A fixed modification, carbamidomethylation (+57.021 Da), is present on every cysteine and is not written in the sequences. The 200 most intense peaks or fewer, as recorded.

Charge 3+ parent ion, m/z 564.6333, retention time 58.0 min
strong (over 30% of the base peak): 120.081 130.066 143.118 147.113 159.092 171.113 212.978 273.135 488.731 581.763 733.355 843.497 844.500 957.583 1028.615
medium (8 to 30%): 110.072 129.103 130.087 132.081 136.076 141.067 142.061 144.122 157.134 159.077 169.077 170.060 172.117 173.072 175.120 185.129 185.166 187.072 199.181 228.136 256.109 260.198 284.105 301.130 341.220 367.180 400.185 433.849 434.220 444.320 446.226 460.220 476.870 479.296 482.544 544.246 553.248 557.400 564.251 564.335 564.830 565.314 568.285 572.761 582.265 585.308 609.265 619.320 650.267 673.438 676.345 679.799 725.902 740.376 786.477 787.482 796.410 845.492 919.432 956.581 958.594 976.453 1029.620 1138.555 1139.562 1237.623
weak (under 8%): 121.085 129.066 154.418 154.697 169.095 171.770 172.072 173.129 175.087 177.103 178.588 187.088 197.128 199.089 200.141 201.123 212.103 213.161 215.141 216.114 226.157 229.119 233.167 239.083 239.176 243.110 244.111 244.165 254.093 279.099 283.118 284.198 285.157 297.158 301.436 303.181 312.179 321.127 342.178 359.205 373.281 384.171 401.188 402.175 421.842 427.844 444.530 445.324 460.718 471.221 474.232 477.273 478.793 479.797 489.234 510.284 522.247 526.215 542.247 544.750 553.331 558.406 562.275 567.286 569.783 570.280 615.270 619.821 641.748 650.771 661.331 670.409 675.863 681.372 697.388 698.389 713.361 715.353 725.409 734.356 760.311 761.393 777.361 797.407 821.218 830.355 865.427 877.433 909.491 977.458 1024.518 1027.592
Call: VAGNIVNDINEHLQR [95%]
Mods: none
Molecular formula: C71H118N24O24
Calculated monoisotopic mass: 1690.8751 Da
Error: +1.8 ppm
Share of listed intensity explained: 16%
Bond coverage: 11 of 14
From protein: Si:ch211-288g17.4 (si:ch211-288g17.4, F6NMD4)
Species: Danio rerio
Measured neutral mass: 1690.878 Da
Residues the ladder does not order: V1-A2, N10-E11, H12-L13
Assignments: 110.072 (Imm-H) | 143.118 (a_2) | 144.122 (a_2 M+1) | 171.113 (b_2) | 172.117 (b_2 M+1) | 175.120 (y_1) | 200.141 (a_3) | 228.136 (b_3) | 303.181 (y_2) | 342.178 (b_4) | 553.331 (y_4) | 569.783 (y_9 2+) | 570.280 (y_9 2+ M+1) | 619.320 (y_10 2+) | 619.821 (y_10 2+ M+1) | 675.863 (y_11 2+) | 761.393 (y_13 2+) | 796.410 (y_6) | 797.407 (y_6 M+1) | 909.491 (y_7) | 1024.518 (y_8) | 1138.555 (y_9) | 1139.562 (y_9 M+1) | 1237.623 (y_10)

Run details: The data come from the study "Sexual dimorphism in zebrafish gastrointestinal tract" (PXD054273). The sample derives from Danio rerio. Sample details: material: gastrointestinal tract. The protease used was trypsin. The peptide ions were fragmented by HCD; the mass spectrometer was Q Exactive HF.